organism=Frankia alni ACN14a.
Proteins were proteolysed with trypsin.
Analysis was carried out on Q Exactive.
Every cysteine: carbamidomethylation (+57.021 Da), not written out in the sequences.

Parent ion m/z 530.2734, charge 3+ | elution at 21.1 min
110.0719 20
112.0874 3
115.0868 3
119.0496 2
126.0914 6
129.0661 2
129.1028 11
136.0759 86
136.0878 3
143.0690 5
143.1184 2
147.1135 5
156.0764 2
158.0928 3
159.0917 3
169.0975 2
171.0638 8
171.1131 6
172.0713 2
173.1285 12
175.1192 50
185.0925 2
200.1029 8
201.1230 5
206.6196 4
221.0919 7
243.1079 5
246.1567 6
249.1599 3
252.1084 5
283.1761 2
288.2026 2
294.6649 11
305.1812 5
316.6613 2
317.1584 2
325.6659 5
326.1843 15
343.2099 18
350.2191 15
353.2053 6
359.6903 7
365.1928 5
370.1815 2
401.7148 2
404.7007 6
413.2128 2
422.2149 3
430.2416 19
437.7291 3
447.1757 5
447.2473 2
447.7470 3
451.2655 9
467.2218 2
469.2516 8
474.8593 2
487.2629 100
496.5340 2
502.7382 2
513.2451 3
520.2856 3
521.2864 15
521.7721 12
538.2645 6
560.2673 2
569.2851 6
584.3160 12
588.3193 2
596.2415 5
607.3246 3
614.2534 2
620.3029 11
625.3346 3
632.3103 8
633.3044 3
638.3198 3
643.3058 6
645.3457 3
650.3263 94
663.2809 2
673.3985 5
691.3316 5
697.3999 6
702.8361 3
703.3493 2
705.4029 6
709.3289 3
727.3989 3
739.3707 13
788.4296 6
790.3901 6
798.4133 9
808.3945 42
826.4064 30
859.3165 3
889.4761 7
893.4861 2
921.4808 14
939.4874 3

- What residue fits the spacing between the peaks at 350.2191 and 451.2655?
  That is a gap of 101.0464, so it matches threonine (T) (residue mass 101.0477).

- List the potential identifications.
    VIHTSSGGSIYGSPAR (confidence 99%)

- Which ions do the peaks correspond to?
  175.1192 [y1], 246.1567 [y2], 343.2099 [y3], 430.2416 [y4], 487.2629 [y5], 650.3263 [y6], 325.6659 [y6²⁺], 620.3029 [y13²⁺], 350.2191 [b3], 451.2655 [b4], 625.3346 [b6], 739.3707 [b8], 826.4064 [b9], 939.4874 [b10], 158.0928 [y1-NH3], 326.1843 [y3-NH3], 413.2128 [y4-NH3], 206.6196 [y4-H2O²⁺], 469.2516 [y5-H2O], 632.3103 [y6-H2O], 633.3044 [y6-NH3], 316.6613 [y6-H2O²⁺], 520.2856 [b5-H2O], 607.3246 [b6-H2O], 808.3945 [b9-H2O], 404.7007 [b9-H2O²⁺], 921.4808 [b10-H2O], 798.4133 [a9], 169.0975 [int PA], 173.1285 [int SI-CO], 185.0925 [int SP], 201.1230 [int SI], 221.0919 [int YG], 110.0719 [Imm-H], 112.0874 [Imm-R-NH3], 136.0759 [Imm-Y]